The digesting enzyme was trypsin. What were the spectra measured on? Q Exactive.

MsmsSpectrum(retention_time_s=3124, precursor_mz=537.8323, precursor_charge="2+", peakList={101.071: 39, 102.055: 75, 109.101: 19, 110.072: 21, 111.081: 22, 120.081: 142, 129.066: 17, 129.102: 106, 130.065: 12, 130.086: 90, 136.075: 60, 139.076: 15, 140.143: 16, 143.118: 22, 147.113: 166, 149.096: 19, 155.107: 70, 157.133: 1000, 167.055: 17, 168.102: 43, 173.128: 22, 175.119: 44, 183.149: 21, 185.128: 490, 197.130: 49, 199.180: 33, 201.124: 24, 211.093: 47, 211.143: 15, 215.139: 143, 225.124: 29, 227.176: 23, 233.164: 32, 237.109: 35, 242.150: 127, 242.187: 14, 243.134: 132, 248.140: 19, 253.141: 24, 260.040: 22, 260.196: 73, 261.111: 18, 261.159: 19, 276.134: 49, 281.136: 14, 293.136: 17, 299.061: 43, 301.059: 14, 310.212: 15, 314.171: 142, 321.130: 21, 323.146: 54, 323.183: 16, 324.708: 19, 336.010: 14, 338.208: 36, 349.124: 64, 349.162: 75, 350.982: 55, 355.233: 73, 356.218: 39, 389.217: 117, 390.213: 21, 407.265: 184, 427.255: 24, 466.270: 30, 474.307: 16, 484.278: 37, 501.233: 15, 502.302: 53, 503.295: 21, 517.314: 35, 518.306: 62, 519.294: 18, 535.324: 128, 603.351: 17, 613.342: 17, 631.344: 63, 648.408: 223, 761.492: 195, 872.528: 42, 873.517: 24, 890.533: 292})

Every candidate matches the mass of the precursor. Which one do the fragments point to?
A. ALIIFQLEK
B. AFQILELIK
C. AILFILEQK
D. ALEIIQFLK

D, ALEIIQFLK. The number of matched b and y ions is 3 for A, 2 for B, 3 for C and 11 for D.

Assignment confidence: almost certain, 99%
Peak assignments:
- immonium Q, 101.071
- immonium E, 102.055
- immonium F, 120.081
- y1-H2O, 129.102
- y1-NH3, 130.086
- y1, 147.113
- a2, 157.133
- b2, 185.128
- internal II-CO, 199.180
- internal LE-CO, 215.139
- internal LE-H2O, 225.124
- internal II, 227.176
- internal FL-CO, 233.164
- internal IQ, 242.150
- y2-H2O, 242.187
- internal LE, 243.134
- internal QF-CO, 248.140
- y2, 260.196
- internal FL, 261.159
- internal QF, 276.134
- b3, 314.171
- y5++, 324.708
- internal LEI-H2O, 338.208
- internal IIQ, 355.233
- internal LEI, 356.218
- internal IQF, 389.217
- y3, 407.265
- b4, 427.255
- internal EIIQ, 484.278
- internal IIQF, 502.302
- y4-H2O, 517.314
- y4, 535.324
- y5, 648.408
- y6, 761.492
- y7-H2O, 872.528
- y7, 890.533